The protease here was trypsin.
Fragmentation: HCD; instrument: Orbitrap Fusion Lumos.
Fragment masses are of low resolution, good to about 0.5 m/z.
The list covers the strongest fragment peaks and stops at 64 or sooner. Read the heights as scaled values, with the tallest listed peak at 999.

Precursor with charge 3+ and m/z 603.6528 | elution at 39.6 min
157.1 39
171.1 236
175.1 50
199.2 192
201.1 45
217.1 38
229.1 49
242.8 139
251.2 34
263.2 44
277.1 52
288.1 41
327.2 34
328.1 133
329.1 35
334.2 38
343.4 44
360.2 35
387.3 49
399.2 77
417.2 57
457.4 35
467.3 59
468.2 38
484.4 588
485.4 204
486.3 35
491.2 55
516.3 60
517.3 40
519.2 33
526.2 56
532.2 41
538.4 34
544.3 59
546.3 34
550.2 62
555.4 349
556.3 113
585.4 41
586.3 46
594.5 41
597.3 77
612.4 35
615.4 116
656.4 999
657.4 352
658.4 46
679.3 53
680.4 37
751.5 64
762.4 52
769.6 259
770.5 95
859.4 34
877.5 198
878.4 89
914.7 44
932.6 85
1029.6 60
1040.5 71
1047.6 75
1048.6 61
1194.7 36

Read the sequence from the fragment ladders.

Precursor m/z 603.6528 at 3+ works out to 1807.937 Da neutral mass.

y ladder from the C-terminus, baseline water + proton = 19.018:
y1 175.1: +156.1 = R
y 484.4: +309.3 = an unassigned stretch
y 555.4: +71.0 = A
y 656.4: +101.0 = T
y 769.6: +113.2 = L/I
y 932.6: +163.0 = Y
y 1047.6: +115.0 = D
y 1194.7: +147.1 = F
Subtract the last y ion from the whole peptide (MH+): 614.2 = an unassigned stretch

With a proton (1.007) as the starting point, the b ladder from the N-terminus reads:
b2 199.2: +198.2 = a gap that fits P + T, or V + V (order open)
b3 328.1: +128.9 = E
b5 544.3: +216.2 = a gap that fits C + L/I, or D + T, or E + S (order open)
b6 615.4: +71.1 = A
b7 762.4: +147.0 = F
b8 877.5: +115.1 = D
b9 1040.5: +163.0 = Y

So far the sequence reads [198.2]E[216.2]AFDYLTA[309.3]R, with masses in place of the unread parts. L stands for leucine or isoleucine, which have the same mass.

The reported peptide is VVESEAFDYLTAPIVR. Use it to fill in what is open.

198.2 Da is VV, whose residues add up to 198.137.
216.2 Da is SE, whose residues add up to 216.075.
309.3 Da is PIV, whose residues add up to 309.205.
The peptide's calculated mass is 1807.936 Da.

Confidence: 0.99
Peaks accounted for: 175.1 is y_1; 484.4 is y_4; 242.8 is y_4 2+; 555.4 is y_5; 656.4 is y_6; 769.6 is y_7; 932.6 is y_8; 1047.6 is y_9; 1194.7 is y_10; 199.2 is b_2; 328.1 is b_3; 544.3 is b_5; 615.4 is b_6; 762.4 is b_7; 877.5 is b_8; 1040.5 is b_9; 538.4 is y_5-NH3; 751.5 is y_7-H2O; 1029.6 is y_9-H2O; 171.1 is a_2; 485.4 is y_4 iso1; 556.3 is y_5 iso1; 657.4 is y_6 iso1; 770.5 is y_7 iso1; 878.4 is b_8 iso1; 1048.6 is y_9 iso1